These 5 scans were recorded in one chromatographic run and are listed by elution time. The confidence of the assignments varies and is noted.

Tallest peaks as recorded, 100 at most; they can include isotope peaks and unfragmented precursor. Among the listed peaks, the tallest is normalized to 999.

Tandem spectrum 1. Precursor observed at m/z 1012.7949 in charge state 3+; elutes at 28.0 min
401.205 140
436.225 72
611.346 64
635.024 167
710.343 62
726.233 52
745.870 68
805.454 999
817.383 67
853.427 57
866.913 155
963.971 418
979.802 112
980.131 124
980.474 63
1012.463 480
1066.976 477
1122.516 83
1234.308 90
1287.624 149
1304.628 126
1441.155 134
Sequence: HNIAGTTHSGAEKDVDVSEDS[Phospho]PPPLPER selected as M+1, fairly high, 85%
Fragment ions: 401.205 y3, 611.346 y5, 805.454 y7, 436.225 b4, 1304.628 b13, 710.343 b14(2+), 817.383 b16(2+), 866.913 b17(2+), 1441.155 y27-NH3(2+), 1287.624 b13-NH3, 1066.976 b21-H3PO4(2+), 979.802 prec-H3PO4(3+), 1012.463 prec(3+), 980.131 prec-H3PO4(3+) iso1, 980.474 prec-H3PO4(3+) iso2

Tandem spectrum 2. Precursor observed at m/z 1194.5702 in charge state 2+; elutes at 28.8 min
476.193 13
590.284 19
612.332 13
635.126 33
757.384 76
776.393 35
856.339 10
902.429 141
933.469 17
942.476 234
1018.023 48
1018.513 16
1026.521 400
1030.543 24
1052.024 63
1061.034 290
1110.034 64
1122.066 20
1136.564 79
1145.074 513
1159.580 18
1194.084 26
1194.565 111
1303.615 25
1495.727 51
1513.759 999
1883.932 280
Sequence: APS[Phospho]PAPSSVPLGSEKPSNVSQDR selected as M+1, fairly high, 90%
Fragment ions: 902.429 y8, 1030.543 y9, 1159.580 y10, 1303.615 y12, 1513.759 y14, 757.384 y14(2+), 1883.932 y18, 942.476 y18(2+), 1026.521 y20(2+), 1110.034 y21(2+), 1495.727 y14-H2O, 933.469 y18-H2O(2+), 1018.023 y20-NH3(2+), 1061.034 y21-H3PO4(2+), 590.284 b7-H3PO4, 776.393 b9-H3PO4, 1145.074 prec-H3PO4(2+), 612.332 int. PLGSEK

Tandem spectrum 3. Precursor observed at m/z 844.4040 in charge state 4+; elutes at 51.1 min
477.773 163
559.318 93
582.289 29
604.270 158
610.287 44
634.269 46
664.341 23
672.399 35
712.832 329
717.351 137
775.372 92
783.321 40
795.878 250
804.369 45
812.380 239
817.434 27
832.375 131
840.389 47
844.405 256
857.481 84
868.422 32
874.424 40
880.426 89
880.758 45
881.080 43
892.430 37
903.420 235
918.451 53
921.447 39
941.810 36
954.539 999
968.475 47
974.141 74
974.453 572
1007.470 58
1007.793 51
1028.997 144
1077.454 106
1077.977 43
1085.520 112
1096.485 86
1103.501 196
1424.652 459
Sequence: not identified

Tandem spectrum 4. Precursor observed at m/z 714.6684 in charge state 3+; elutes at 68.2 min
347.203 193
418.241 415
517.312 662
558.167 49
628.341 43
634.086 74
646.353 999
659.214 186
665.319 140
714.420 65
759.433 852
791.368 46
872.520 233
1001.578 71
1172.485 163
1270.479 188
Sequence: S[Phospho]VDLVTDSDEEILEVATAR, low, 40%; or SVDLVTDS[Phospho]DEEILEVATAR, very low, 30%; or SVDLVT[Phospho]DSDEEILEVATAR, very low, 20%
Fragment ions, assuming the first: 347.203 y3, 418.241 y4, 517.312 y5, 646.353 y6, 759.433 y7, 872.520 y8, 1001.578 y9, 1270.479 b11, 628.341 y6-H2O, 1172.485 b11-H3PO4

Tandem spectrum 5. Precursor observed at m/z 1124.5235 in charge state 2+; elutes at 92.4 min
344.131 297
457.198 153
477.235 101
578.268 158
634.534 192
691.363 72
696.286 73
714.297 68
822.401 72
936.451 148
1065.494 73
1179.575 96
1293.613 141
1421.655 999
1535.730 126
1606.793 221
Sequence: NNNIDAAIEN[Deamidated]IENMLTSENK, low, 55%; or N[Deamidated]NNIDAAIENIENMLTSENK, very low, 15%
Fragment ions, assuming the first: 477.235 y4, 578.268 y5, 691.363 y6, 822.401 y7, 936.451 y8, 1065.494 y9, 1293.613 y11, 1535.730 y13, 1606.793 y14, 696.286 b7-NH3

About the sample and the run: Species sampled: Homo sapiens. This study builds and validates an enrichment method, Response Marker Enrichment Analysis, for inferring the effects of drugs on cancer cells from proteomics data. In this phosphoproteomics set, three acute myeloid leukaemia cell lines (P31/FUJ, MV4-11, HL-60) were treated with cytarabine for 2, 6 or 24 hours or left as controls, in triplicate, to build compound activity marker signatures. The proteins underwent trypsin digestion. MS instrument: Q Exactive.